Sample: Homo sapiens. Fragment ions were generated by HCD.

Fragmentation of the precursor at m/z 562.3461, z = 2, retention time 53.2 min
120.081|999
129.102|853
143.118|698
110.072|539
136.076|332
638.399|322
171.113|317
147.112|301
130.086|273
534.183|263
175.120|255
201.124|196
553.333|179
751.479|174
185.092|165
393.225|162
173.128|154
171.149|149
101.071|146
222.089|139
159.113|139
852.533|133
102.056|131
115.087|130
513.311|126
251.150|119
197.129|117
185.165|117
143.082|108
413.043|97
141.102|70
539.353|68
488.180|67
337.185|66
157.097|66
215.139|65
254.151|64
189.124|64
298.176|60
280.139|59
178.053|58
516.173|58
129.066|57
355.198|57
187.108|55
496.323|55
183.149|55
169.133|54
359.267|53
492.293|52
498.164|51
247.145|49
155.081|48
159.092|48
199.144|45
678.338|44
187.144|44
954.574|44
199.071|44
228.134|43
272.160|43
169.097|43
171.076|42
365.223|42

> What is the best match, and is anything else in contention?
GLTTIAAHLVK (prob. 99%)

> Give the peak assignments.
y1-H2O = 129.102, a2 = 143.118, H immonium = 110.072, y6 = 638.399, b2 = 171.113, y1 = 147.112, y1-NH3 = 130.086, parent-H2O²⁺ = 553.333, y7 = 751.479, internal-IAAH = 393.225, y8 = 852.533, b3-H2O = 254.151, internal-AAH = 280.139, b4-H2O = 355.198, y4 = 496.323, y3 = 359.267, b3 = 272.160

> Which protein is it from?
Eukaryotic translation elongation factor 1 epsilon-1 (EEF1E1, O43324), residues 43 to 53.

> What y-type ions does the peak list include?
y1, y3, y4, y6, y7 and y8.